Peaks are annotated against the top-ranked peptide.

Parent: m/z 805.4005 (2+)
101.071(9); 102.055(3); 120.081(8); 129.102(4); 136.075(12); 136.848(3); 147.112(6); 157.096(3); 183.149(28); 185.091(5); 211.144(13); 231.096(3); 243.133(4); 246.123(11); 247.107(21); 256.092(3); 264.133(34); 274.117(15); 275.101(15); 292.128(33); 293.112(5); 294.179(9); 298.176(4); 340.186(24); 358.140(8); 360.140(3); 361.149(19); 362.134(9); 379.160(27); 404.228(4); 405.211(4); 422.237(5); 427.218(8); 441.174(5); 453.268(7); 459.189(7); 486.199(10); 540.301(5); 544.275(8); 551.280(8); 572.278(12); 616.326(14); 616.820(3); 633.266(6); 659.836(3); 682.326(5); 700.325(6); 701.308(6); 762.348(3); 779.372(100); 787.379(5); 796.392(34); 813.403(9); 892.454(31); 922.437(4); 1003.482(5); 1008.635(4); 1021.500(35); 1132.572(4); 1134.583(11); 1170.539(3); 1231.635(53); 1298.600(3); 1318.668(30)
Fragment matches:
147.11 → y1
294.18 → y2
422.24 → y3
551.28 → y4
682.33 → y5
779.37 → y6
892.45 → y7
1021.50 → y8
1134.58 → y9
1231.64 → y10
616.33 → y10²⁺
1318.67 → y11
659.84 → y11²⁺
292.13 → b2
379.16 → b3
129.10 → y1-H2O
404.23 → y3-H2O
405.21 → y3-NH3
762.35 → y6-NH3
1003.48 → y8-H2O
274.12 → b2-H2O
275.10 → b2-NH3
361.15 → b3-H2O
362.13 → b3-NH3
459.19 → b4-NH3
700.33 → b6-H2O
701.31 → b6-NH3
1170.54 → b10-H2O
1298.60 → b11-H2O
101.07 → a1
264.13 → a2
796.39 → parent-H2O²⁺
157.10 → int SP-CO
183.15 → int PI-CO
185.09 → int SP
211.14 → int PI
243.13 → int IE
298.18 → int SPI
340.19 → int PIE
358.14 → int PME
427.22 → int SPIE
453.27 → int PIEL
486.20 → int PMEQ
633.27 → int PMEQF
102.06 → immonium E
120.08 → immonium F
136.08 → immonium Y
Hits: {"QYSPIELPMEQFK": "99%"}
Modifications: none; Formula: C74H112N16O22S; Theoretical neutral mass: 1608.7858 Da; Precursor mass error: +0.4 ppm; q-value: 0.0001

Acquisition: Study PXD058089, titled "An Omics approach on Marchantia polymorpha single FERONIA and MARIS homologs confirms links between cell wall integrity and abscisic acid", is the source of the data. Sample species: Marchantia polymorpha. Conditions of this sample: run type: fraction series; material: thallus with rhizoids; pooled conditions: Tak-1, Tak-2, Mpfer-1, Mpmri-1; extract: strong cation exchange fractionation; fraction: SCX fraction 5. Protein cleavage by trypsin. Recorded with HCD fragmentation (instrument: Q Exactive Plus).